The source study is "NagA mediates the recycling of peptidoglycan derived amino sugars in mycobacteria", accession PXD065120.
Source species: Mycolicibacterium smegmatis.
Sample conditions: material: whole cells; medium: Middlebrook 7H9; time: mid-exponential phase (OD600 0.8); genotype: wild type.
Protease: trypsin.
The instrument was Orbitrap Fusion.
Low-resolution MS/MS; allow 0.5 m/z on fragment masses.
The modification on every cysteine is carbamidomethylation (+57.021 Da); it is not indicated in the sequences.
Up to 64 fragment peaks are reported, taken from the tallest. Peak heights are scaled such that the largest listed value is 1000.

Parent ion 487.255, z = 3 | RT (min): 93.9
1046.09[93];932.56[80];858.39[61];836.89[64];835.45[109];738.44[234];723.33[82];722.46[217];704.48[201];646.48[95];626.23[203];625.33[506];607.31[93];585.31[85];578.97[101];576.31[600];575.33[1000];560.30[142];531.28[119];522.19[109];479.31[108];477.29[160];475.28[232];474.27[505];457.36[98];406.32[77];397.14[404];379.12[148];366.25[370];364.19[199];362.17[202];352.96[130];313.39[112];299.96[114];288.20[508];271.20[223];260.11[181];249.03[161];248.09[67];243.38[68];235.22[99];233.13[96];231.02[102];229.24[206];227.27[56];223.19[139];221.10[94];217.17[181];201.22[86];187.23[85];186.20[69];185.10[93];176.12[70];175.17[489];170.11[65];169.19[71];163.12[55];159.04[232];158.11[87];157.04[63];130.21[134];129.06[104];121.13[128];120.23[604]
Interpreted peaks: 175.17 is y1 +R, 288.20 is y2 +L, 474.27 is y3 +W, 575.33 is y4 +T, 722.46 is y5 +F, 362.17 is y5²⁺, 835.45 is y6 +L, 260.11 is b2 +MQ, 397.14 is b3 +H, 625.33 is b5 +ID, 313.39 is b5²⁺, 738.44 is b6 +L, 157.04 is y1-H2O, 158.11 is y1-NH3, 271.20 is y2-NH3, 932.56 is y7-H2O, 379.12 is b3-H2O, 607.31 is b5-H2O, 120.23 is imm F, 159.04 is imm W, 626.23 is b5 M+1, 723.33 is y5 M+1
Peptide: MQHIDLFTWLR
Est. probability: 99%
Modified residues: none
Monoisotopic mass: 1458.7442 Da
Matched intensity: 54%
Bond coverage: 8 of 10
Protein: asparagine synthase (glutamine-hydrolyzing) (asnB, A0R058)
Residues: 495-505
Organism: Mycolicibacterium smegmatis
Neutral mass: 1458.743 Da
Order not fixed by the main ion series: M1-Q2, I4-D5